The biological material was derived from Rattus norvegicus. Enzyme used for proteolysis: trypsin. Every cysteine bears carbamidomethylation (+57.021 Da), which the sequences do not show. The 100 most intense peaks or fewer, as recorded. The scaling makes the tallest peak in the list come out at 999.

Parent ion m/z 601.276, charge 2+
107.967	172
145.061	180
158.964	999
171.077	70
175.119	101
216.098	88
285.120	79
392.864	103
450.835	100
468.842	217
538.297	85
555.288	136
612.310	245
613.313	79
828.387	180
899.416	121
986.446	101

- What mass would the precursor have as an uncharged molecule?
  It comes to 1200.537 Da, via (m/z − 1.00728) × 2.

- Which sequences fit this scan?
  - SGASASEGPGPQ(deam)R, 95%

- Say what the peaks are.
  145.06 b2, 175.12 y1, 216.10 b3, 285.12 b4-H2O, 555.29 y5, 612.31 y6, 613.31 y6 M+1, 828.39 y8, 899.42 y9, 986.45 y10

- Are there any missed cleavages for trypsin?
  The peptide contains none.

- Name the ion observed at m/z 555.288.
  The peak at m/z 555.288 is y5: the last 5 residues (PGPQR), charge 1+.

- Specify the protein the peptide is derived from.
  RCG40953 (rCG_40953, A6KMN0), residues 294 to 306.